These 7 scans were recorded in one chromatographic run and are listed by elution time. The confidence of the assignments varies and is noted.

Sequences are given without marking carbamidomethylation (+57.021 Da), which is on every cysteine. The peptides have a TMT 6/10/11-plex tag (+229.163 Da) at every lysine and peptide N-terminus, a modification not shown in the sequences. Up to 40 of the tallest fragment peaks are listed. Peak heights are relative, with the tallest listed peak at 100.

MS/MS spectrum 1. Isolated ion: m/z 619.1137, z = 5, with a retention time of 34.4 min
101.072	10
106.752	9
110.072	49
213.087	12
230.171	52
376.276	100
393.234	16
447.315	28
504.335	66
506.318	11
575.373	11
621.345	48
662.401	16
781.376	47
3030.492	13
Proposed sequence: YLDCINNVAHVGHCHPDVVSAGAK (0.90)
Bonds covered: 9 of 23; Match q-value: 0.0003; Measured neutral mass: 3090.532 Da
Peak annotations: {"y1": 376.276, "y3": 504.335, "intact tag": 230.171, "imm H": 110.072, "b3": 621.345, "b4": 781.376, "y2": 447.315, "b1": 393.234, "y5": 662.401, "internal-PD": 213.087, "y4": 575.373, "b2": 506.318}

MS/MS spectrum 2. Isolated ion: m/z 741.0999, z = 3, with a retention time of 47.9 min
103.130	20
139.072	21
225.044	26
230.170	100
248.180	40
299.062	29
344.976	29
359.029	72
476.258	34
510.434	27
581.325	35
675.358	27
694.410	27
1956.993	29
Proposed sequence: VDHIQEIVTGNPTVIK (0.60)
Measured neutral mass: 2220.278 Da
Peak annotations: {"intact tag": 230.170, "b3": 581.325, "b6^2+": 476.258, "b4": 694.410}

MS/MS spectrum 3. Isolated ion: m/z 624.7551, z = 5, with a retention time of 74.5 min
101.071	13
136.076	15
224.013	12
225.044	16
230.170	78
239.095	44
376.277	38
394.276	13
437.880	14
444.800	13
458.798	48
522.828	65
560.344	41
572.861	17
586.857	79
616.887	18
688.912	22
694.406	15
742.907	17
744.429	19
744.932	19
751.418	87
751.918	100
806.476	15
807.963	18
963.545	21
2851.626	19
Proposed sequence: SKLEQQVDDLEGSLEQEKK (0.99)
Bonds covered: 10 of 18; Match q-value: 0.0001; Measured neutral mass: 3118.739 Da
Peak annotations: {"b9^2+ isotope": 751.918, "b9^2+": 751.418, "b6^2+": 586.857, "intact tag": 230.170, "b5^2+": 522.828, "b4^2+": 458.798, "y5^2+": 560.344, "y1": 376.277, "y8^2+": 688.912, "y9-H2O^2+ isotope": 744.932, "y9-H2O^2+": 744.429, "b10^2+": 807.963, "y6^2+": 616.887, "b9-NH3^2+": 742.907, "b3^2+": 394.276, "imm Q": 101.071}

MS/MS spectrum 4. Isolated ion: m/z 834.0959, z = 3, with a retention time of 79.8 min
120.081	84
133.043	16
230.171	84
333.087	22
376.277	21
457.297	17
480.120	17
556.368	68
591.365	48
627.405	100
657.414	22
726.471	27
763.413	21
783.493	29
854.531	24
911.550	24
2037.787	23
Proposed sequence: NIVAVGAGFCDGLSFGDNTK (0.99)
Bonds covered: 10 of 19; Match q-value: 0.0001; Measured neutral mass: 2499.266 Da
Peak annotations: {"b4": 627.405, "imm F": 120.081, "intact tag": 230.171, "b3": 556.368, "y3": 591.365, "b6": 783.493, "b5": 726.471, "b8": 911.550, "b7": 854.531, "internal-CDG": 333.087, "y5": 763.413, "y1": 376.277, "b2": 457.297, "imm C(cam)": 133.043}

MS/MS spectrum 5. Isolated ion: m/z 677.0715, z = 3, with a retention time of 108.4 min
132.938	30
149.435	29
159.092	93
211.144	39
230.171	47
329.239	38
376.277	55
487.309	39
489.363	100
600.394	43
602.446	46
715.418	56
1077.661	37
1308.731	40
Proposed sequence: VASLDTSQWPLLLK (0.99)
Bonds covered: 7 of 13; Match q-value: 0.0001; Measured neutral mass: 2028.193 Da
Peak annotations: {"y2": 489.363, "imm W": 159.092, "b5": 715.418, "y1": 376.277, "intact tag": 230.171, "y3": 602.446, "b4": 600.394, "internal-PL": 211.144, "b3": 487.309, "b1": 329.239}

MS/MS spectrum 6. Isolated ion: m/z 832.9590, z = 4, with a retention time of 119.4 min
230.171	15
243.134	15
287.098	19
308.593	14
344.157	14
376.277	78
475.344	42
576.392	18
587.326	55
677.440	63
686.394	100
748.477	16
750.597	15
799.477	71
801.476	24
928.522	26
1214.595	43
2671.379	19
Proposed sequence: DELVLEGNDIELVSNSAALIQQATTVK (0.90)
Bonds covered: 9 of 26; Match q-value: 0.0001; Measured neutral mass: 3327.807 Da
Peak annotations: {"b4": 686.394, "y1": 376.277, "b5": 799.477, "y4": 677.440, "b3": 587.326, "y2": 475.344, "b6": 928.522, "internal-GND": 287.098, "y3": 576.392, "y5": 748.477, "internal-EL": 243.134, "intact tag": 230.171, "internal-NSAA": 344.157}

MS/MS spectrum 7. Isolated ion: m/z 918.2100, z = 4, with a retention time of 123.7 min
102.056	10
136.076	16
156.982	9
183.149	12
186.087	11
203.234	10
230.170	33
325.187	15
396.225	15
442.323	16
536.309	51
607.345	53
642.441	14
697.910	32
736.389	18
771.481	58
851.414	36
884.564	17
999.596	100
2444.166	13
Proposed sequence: VIVTEIDPINALQAAMEGYEVTTMDEACK (0.90)
Bonds covered: 9 of 28; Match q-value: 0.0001; Measured neutral mass: 3668.811 Da
Peak annotations: {"b7": 999.596, "b5": 771.481, "y3": 607.345, "y2": 536.309, "y5": 851.414, "intact tag": 230.170, "y4": 736.389, "b6": 884.564, "imm Y": 136.076, "b2": 442.323, "internal-PINA": 396.225, "internal-PIN": 325.187, "b4": 642.441, "internal-NA": 186.087, "imm E": 102.056}

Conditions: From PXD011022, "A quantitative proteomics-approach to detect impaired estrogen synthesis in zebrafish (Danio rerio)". Sample from Danio rerio. Zebrafish were exposed for 21 days to the aromatase inhibitor fadrozole at 0, 0.1, 1 and 10 µg/L in a fish short-term reproduction assay to link aromatase inhibition with reproductive effects. Liver and gonad proteomes of each sex were quantified by TMT-6plex, with the dose groups and replicates pooled into one multiplexed run per tissue. Tissue homogenized in urea/thiourea/CHAPS/TEAB; TCEP reduction, iodoacetamide alkylation, overnight trypsin digestion; TMT-6plex labelling and pooling; nanoLC gradient 5–95% acetonitrile, data-dependent acquisition on Q Exactive. Conditions of this sample: material: liver; time: 21 days exposure. Cleaved with trypsin. The spectra were recorded on Q Exactive.